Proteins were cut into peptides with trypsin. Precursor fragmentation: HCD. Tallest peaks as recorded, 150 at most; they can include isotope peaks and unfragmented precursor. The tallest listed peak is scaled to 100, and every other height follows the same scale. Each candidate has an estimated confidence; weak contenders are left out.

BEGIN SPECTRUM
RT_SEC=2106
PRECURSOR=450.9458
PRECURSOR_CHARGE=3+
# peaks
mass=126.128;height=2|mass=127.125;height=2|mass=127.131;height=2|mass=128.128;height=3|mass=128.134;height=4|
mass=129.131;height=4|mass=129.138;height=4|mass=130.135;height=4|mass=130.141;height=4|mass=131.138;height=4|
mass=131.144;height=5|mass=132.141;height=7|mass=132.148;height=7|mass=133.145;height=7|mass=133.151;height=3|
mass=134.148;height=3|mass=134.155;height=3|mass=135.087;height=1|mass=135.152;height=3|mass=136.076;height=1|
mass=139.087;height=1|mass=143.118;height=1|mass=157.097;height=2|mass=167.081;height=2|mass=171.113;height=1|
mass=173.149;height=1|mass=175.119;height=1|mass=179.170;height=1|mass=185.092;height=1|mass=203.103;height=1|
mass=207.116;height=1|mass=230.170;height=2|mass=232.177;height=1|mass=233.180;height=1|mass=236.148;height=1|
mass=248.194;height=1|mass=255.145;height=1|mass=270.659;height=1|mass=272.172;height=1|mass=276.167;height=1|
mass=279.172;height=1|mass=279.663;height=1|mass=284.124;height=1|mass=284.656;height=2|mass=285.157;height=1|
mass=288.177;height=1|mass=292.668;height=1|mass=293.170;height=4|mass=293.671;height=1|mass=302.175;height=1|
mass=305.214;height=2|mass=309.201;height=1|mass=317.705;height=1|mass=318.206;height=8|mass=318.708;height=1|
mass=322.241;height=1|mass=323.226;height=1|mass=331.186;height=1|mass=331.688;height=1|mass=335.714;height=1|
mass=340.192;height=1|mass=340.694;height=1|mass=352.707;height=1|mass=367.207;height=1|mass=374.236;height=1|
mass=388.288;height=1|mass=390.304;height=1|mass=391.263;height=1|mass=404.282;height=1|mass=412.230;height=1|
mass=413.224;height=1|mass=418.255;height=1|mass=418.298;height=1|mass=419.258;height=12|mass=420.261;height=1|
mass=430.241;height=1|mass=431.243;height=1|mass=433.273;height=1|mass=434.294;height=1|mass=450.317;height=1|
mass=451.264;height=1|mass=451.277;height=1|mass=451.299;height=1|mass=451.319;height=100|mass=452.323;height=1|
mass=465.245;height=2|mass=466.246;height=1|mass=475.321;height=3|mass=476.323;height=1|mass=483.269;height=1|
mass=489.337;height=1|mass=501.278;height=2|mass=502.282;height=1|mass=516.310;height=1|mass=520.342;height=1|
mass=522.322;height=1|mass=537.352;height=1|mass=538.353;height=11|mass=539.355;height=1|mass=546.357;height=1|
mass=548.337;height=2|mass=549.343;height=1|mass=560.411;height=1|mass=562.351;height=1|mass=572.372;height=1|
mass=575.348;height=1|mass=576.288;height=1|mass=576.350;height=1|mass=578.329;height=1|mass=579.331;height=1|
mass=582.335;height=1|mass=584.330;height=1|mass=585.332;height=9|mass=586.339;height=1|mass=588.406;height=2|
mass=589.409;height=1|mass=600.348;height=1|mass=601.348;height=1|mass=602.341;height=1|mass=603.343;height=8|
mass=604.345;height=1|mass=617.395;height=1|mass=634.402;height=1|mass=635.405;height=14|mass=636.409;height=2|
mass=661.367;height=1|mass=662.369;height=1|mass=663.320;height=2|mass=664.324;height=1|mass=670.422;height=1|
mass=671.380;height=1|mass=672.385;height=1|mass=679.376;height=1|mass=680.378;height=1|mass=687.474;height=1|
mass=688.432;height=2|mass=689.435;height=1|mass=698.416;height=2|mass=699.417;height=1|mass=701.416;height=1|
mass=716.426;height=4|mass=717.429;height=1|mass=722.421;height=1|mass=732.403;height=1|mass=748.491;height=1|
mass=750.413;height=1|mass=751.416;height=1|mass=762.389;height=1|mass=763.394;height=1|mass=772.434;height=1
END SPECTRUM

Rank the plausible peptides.
(tmtpro)-NPSLPSK(tmtpro) (90%)

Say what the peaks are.
reporter ion at 126.128, reporter ion at 127.125, reporter ion at 127.131, reporter ion at 128.128, reporter ion at 128.134, reporter ion at 129.131, reporter ion at 129.138, reporter ion at 130.135, reporter ion at 130.141, reporter ion at 131.138, reporter ion at 131.144, reporter ion at 132.141, reporter ion at 132.148, reporter ion at 133.145, reporter ion at 133.151, reporter ion at 134.148, reporter ion at 134.155, reporter ion at 135.152, internal PS-28 at 157.097, internal PS-18 at 167.081, internal PS at 185.092, whole tag at 305.214, y3-18^2 at 309.201, y3^2 at 318.206, y3^2 iso1 at 318.708, a1 at 391.263, b1 at 419.258, b1 iso1 at 420.261, y1-17 at 434.294, b2 at 516.310, y2-18 at 520.342, y2 at 538.353, y2 iso1 at 539.355, a3 at 575.348, a3 iso1 at 576.350, b3-18 at 585.332, b3-18 iso1 at 586.339, b3 at 603.343, b3 iso1 at 604.345, y3-18 at 617.395, y3 at 635.405, y3 iso1 at 636.409, a4 at 688.432, a4 iso1 at 689.435, b4-18 at 698.416, b4-18 iso1 at 699.417, b4 at 716.426, b4 iso1 at 717.429, y4 at 748.491